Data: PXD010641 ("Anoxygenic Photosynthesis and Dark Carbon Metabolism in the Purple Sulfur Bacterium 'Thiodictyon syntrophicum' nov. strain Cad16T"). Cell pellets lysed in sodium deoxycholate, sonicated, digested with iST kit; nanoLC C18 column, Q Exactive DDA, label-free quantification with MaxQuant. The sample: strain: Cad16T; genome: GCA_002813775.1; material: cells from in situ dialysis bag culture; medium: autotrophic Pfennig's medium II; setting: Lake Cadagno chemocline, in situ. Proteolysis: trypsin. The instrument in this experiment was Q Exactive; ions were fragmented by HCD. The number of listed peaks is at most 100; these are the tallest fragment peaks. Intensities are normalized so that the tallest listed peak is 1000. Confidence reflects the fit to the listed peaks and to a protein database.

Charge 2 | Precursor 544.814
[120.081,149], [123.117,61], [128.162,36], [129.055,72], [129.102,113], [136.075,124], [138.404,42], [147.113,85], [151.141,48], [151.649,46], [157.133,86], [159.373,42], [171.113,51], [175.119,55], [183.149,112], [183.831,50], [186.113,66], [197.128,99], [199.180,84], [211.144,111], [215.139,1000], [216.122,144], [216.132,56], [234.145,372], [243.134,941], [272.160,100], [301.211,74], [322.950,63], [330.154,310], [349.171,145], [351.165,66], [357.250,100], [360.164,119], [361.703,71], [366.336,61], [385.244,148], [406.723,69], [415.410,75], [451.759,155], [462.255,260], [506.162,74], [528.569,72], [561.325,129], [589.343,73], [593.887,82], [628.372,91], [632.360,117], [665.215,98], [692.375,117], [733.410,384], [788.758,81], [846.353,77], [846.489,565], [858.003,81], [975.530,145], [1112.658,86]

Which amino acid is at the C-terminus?
Lysine, i.e. K.

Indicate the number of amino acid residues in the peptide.
It contains 10 residues.

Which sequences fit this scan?
IEITAVIDSK 0.99

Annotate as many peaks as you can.
129.102	y1-H2O
147.113	y1
171.113	int(AV)
215.139	a2
216.132	y2-H2O
234.145	y2
243.134	b2
272.160	y5-H2O^2+
349.171	y3
385.244	int(ITAV)
462.255	y4
561.325	y5
632.360	y6
733.410	y7
846.489	y8
975.530	y9

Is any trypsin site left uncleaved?
The peptide contains none.

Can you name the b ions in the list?
b2.

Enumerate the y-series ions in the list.
y1, y2, y3, y4, y5, y6, y7, y8 and y9.